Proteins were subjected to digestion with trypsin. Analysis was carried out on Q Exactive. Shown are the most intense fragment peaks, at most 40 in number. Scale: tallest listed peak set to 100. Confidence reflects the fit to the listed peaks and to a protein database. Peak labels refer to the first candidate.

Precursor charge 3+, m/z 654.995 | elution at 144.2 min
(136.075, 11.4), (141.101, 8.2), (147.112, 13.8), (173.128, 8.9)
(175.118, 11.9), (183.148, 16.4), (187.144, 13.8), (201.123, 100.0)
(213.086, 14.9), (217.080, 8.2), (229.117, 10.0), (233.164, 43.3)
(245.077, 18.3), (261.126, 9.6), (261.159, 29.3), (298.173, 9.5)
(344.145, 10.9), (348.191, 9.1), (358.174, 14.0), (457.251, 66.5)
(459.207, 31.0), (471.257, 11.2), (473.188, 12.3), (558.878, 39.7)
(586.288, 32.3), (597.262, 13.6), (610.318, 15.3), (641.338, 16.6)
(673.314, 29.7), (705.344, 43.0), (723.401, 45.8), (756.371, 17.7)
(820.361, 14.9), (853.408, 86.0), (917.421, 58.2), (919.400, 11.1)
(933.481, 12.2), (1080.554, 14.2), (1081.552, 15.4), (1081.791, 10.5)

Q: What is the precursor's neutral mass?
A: Neutral mass = 3 × (m/z − 1.00728) = 1961.963 Da.

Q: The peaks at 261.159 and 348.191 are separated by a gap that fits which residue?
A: Measured gap 87.032 versus residue mass 87.032: a match to serine (S).

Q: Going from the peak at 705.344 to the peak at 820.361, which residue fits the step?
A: With a residue mass of 115.027, aspartate (D) matches the gap of 115.017.

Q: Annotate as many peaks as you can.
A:
- y1, 175.118
- a2, 233.164
- b2, 261.159
- int(ISP), 298.173
- b3, 348.191
- y4, 457.251
- y8^2+, 459.207
- int(PIM[Oxidation]LD), 586.288
- y6-CH4SO, 641.338
- y6, 705.344
- y7, 820.361
- y8, 917.421
- b8, 933.481

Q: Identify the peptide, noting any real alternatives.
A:
1. FISPIM[Oxidation]LDIPDTM[Oxidation]PNAR (confidence 99%)

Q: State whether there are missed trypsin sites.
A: Missed sites: 0.